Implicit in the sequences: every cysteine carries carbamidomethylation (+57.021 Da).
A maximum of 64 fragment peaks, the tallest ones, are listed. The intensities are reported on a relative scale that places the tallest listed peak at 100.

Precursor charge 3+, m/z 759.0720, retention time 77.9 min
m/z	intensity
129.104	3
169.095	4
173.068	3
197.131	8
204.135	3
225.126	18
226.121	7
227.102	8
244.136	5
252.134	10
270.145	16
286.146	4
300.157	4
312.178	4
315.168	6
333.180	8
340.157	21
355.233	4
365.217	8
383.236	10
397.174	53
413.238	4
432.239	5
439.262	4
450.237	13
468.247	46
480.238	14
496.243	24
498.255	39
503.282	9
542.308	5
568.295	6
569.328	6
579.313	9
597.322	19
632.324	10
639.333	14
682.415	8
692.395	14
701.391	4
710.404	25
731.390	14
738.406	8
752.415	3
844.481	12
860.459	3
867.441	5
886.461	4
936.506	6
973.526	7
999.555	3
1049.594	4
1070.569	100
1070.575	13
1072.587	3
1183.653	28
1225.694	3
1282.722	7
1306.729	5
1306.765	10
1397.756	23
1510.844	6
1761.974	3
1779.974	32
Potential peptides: {"[-17.0265]-QLDGVPATIDVLPEIVEAVEGK": 0.99}
Modified residues: cyclisation to pyroglutamate on the N-terminus; Formula: C102H167N23O35; Precursor error: -2.3 ppm; Explained intensity: 60%; Bond coverage: 17 of 21; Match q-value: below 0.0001
Assigned peaks: [(204.135, "y2+"), (333.180, "y3+"), (432.239, "y4+"), (503.282, "y5+"), (632.324, "y6+"), (731.390, "y7+"), (844.481, "y8+"), (973.526, "y9+"), (1070.575, "y10+"), (1183.653, "y11+"), (1282.722, "y12+"), (1397.756, "y13+"), (1510.844, "y14+"), (1779.974, "y17+"), (225.126, "b2+"), (340.157, "b3+"), (397.174, "b4+"), (496.243, "b5+"), (129.104, "y1-H2O+"), (315.168, "y3-H2O+"), (1761.974, "y17-H2O+"), (860.459, "b9-H2O+"), (197.131, "a2+"), (468.247, "a5+"), (252.134, "int PAT-H2O"), (270.145, "int PAT"), (300.157, "int VEA"), (413.238, "int IVEA"), (498.255, "int PATID"), (568.295, "int PEIVE"), (597.322, "int PATIDV"), (639.333, "int PEIVEA")]

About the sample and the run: Protease for the digest: trypsin.